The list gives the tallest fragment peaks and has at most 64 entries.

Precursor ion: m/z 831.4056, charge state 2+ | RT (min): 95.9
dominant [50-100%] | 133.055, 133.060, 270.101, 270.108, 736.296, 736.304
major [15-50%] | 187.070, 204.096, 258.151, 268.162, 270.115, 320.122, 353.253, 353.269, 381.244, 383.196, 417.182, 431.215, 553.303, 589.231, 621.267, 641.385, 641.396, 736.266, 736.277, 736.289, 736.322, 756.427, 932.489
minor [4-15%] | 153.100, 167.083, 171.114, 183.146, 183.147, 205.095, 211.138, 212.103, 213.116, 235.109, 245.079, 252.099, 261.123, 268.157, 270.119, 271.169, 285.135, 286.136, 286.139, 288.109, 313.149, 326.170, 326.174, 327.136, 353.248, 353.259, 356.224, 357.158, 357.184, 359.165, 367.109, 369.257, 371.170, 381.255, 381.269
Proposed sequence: GDLPGDFGFDPLGLGAN (prob. 45%); alternatively anything else (prob. 55%)
Matched peaks:
- y1, 133.060
- y2, 204.096
- y3, 261.123
- b3, 286.139
- b4, 383.196
- y2-17, 187.070

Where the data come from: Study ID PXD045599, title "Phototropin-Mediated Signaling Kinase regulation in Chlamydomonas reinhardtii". The material is from Chlamydomonas reinhardtii. For digestion, trypsin was used. MS/MS acquired on TripleTOF 5600.